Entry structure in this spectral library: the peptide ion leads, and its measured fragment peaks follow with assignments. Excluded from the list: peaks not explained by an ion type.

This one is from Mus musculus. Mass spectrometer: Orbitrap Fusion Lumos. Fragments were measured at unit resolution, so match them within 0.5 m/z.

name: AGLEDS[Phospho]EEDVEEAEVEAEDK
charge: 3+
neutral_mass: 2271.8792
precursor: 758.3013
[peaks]
{129.12, 64%} [b2 or y1-18]|{147.14, 59%} [y1]|{262.10, 63%} [y2]|{391.17, 45%} [y3]|
{462.25, 100%} [y4]|{463.32, 35%} [y4 M+1]|{591.23, 80%} [y5]|{690.33, 78%} [y6]|
{691.31, 38%} [y6 M+1]|{819.33, 50%} [y7]|{890.44, 60%} [y8]|{1026.33, 66%} [b9]
Match probability: 99%

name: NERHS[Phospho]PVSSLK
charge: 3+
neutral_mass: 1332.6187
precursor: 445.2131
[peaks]
{129.13, 83%} [y1-18]|{147.07, 100%} [y1]|{242.14, 20%} [y2-18]|{260.29, 26%} [y2]|
{303.79, 45%} [b5-98^2+]|{347.23, 19%} [y3]|{358.99, 93%} [b9^3+]|{400.18, 27%} [b3]|
{412.79, 46%} [p-98^3+]|{434.21, 46%} [y4]|{435.22, 14%} [y4 M+1]|{533.32, 15%} [y5]|
{537.26, 17%} [b4]|{630.40, 33%} [y6]
Match probability: 99%